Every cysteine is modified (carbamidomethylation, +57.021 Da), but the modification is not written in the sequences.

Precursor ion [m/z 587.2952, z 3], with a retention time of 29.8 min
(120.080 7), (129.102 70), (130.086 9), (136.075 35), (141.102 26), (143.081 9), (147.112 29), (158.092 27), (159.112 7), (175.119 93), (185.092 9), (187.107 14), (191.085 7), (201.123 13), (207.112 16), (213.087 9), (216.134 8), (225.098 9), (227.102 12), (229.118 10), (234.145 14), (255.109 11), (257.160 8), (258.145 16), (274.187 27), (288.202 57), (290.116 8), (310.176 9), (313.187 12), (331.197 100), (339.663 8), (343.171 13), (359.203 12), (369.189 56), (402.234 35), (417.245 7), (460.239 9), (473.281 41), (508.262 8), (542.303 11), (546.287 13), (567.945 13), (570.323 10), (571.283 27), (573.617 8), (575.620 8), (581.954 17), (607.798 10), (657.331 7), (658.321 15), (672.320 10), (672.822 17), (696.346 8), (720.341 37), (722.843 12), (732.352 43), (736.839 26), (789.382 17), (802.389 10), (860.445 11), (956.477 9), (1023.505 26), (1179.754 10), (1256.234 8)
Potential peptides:
#1 [Delta:H(2)C(2)]-RGERPDYKGEEELR: 40%
#2 another sequence or form: 60%
Observed mass: 1758.864 Da
Assignments: 136.075 Imm-Y, 158.092 y1-NH3, 175.119 y1, 288.202 y2, 343.171 internal GER, 369.189 b3, 417.245 y3, 508.262 b4-NH3, 546.287 y4, 607.798 b10^2, 672.320 b11^2, 696.346 y11^2, 720.341 b6-NH3, 732.352 y6, 736.839 b12^2, 789.382 y13^2, 860.445 y7, 1023.505 y8

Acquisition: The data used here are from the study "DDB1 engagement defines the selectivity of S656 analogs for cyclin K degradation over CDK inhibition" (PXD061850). Sample from Homo sapiens. OCI-AML5 cells treated with DMSO or 8 µM S656 for 5 h, lysed in Triton X-100 buffer, trypsin digested; Q Exactive HF with FAIMS stepping six compensation voltages, m/z 540-661 window; PEAKS X Pro and DEP analysis. The sample: strain: OCI-AML5; material: cells. For digestion, trypsin was used. These are HCD spectra acquired on Q Exactive HF.